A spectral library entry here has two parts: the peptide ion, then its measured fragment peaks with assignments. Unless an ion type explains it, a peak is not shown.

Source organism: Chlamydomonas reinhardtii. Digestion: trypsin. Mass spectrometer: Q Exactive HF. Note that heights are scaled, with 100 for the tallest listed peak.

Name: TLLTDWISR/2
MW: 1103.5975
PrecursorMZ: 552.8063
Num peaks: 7
175.120 10 y1
187.144 37 a2
215.138 19 b2
328.225 14 b3
561.311 69 y4
676.335 61 y5
890.474 100 y7
Match probability: 0.99

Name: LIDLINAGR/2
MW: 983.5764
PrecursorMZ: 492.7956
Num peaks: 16
158.092 1 y1-NH3
175.119 7 y1
199.180 10 a2
201.123 1 internal-ID-CO
227.176 2 b2
228.134 7 internal-IN
229.118 2 internal-ID
286.150 1 y3-NH3
303.178 2 y3
342.201 8 b3
371.192 3 y7-NH3++
417.221 8 y4
530.303 12 y5
643.391 22 y6
758.413 100 y7
871.498 15 y8
Match probability: 0.99

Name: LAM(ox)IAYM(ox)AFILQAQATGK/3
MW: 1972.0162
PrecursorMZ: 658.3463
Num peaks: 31
120.081 14 immonium F
136.075 2 immonium Y
147.113 2 y1
157.134 2 a2
185.129 2 b2
199.180 1 internal-IL-CO
200.102 3 internal-QA
204.135 4 y2
219.080 1 internal-AM(ox)
227.176 1 internal-IL
242.150 4 internal-LQ
268.166 3 b3-CH4SO
271.140 3 internal-AQA
305.181 10 y3
328.160 5 internal-QAQ
332.162 10 b3
343.183 2 y7-H2O++
376.219 13 y4
403.201 4 internal-AM(ox)IA
487.253 8 y5-NH3
504.273 9 y5
516.285 12 b5
575.314 46 y6
679.343 44 b6
686.344 38 y7-NH3
703.372 46 y7
816.452 100 y8
826.383 23 b7
897.420 42 b8
929.540 53 y9
1044.492 20 b9
Match probability: 0.99